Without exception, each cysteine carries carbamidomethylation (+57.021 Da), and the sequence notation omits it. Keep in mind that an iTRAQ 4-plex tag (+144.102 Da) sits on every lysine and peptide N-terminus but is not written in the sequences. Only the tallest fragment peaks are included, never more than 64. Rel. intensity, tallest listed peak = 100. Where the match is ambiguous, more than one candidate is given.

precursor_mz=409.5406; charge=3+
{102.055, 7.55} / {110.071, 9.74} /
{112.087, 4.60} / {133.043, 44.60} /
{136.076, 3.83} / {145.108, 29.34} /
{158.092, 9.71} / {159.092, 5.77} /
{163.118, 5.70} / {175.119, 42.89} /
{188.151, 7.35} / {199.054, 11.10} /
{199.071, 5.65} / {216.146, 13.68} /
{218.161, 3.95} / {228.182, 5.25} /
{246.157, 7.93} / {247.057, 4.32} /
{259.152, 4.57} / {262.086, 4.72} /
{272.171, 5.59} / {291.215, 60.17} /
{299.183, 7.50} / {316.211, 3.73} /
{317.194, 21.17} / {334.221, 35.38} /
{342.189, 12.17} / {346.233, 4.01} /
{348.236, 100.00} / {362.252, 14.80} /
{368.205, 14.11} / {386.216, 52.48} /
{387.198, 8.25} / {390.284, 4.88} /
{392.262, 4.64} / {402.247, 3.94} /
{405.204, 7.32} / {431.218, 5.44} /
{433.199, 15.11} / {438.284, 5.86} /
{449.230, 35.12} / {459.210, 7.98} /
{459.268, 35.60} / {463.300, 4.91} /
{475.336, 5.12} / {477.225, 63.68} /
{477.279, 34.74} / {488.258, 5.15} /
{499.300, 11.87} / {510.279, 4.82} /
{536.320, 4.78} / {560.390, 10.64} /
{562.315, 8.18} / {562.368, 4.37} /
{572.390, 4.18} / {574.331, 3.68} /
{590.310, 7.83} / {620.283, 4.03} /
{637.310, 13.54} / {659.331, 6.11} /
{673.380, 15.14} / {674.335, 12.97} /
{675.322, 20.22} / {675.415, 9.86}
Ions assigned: 291.22 (y1 +K); 348.24 (y2 +G); 477.28 (y3 +E); 637.31 (y4 +C); 216.15 (b1 +A); 317.19 (b2 +T); 477.23 (b3 +C); 590.31 (b4 +L); 459.27 (y3-H2O); 620.28 (y4-NH3); 299.18 (b2-H2O); 459.21 (b3-H2O); 188.15 (a1); 449.23 (a3); 562.32 (a4); 262.09 (internal-TC); 102.06 (Imm-E); 133.04 (Imm-C(cam)); 145.11 (intact tag)
Call: ATCLCEGK - 0.99
Calculated monoisotopic mass: 1225.6039 Da
Share of listed intensity explained: 53%
Backbone bonds with an ion: 7 of 7
Protein match: Cysteine-rich secretory protein 1 (Crisp1, Q03401)
Residues: 235-242
Protein's organism: Mus musculus
Observed mass: 1225.600 Da
Order taken from the database: none

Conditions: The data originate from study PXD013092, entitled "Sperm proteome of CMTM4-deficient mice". Sample species: Mus musculus. The sample: material: sperm; itraq mix: Cmtm4 knockout and wild type. Digestion protease: trypsin. The spectra were recorded on Q Exactive.